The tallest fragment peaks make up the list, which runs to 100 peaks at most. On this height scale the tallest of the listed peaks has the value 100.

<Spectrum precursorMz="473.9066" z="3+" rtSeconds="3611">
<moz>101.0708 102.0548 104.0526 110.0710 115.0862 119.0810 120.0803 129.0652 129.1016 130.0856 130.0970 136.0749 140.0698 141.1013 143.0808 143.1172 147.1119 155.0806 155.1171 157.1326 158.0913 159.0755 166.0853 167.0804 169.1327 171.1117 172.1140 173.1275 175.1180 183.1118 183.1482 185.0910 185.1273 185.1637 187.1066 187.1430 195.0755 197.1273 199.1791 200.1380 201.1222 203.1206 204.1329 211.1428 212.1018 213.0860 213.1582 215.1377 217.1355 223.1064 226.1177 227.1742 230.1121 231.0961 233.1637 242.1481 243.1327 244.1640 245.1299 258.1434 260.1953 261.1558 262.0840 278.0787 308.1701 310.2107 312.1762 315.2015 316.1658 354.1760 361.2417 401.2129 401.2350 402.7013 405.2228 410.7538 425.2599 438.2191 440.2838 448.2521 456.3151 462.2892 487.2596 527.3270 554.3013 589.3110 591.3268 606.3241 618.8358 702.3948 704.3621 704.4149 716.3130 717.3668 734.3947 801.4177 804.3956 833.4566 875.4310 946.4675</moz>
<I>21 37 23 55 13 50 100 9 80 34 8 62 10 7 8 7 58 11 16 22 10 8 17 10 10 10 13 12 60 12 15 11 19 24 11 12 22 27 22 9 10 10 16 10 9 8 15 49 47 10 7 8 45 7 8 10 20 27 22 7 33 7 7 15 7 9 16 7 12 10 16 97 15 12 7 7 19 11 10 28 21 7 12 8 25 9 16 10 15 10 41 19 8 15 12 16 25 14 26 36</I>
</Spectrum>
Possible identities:
#1 TQMLAASYELHR: almost certain
Modified residues: none
Molecular formula: C61H98N18O19S
Calculated monoisotopic mass: 1418.6976 Da
Precursor mass error: +0.2 ppm
Protein match: Spectrin beta chain (SPTBN2, A0A671YL46)
Species: Sparus aurata
Observed mass: 1418.698 Da
Residues whose order the peaks leave open: T1-Q2, M3-L4
Assigned peaks: {"y1": 175.1180, "y2": 312.1762, "y3": 425.2599, "y4": 554.3013, "y5": 717.3668, "y6": 804.3956, "y6++": 402.7013, "y7": 875.4310, "y7++": 438.2191, "y8": 946.4675, "b2": 230.1121, "y1-NH3": 158.0913, "b2-H2O": 212.1018, "b2-NH3": 213.0860, "int MLA": 316.1658, "immonium Q": 101.0708, "immonium E": 102.0548, "immonium M": 104.0526, "immonium H": 110.0710, "immonium Y": 136.0749}

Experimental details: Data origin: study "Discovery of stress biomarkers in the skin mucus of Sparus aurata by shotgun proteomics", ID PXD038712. The sample was prepared from Sparus aurata. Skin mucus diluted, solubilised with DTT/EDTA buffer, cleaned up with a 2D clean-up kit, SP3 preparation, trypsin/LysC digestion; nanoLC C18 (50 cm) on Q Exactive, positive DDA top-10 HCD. Experimental condition: material: skin mucus; treatment: hypoxia. Digest: trypsin. These spectra were measured on Q Exactive.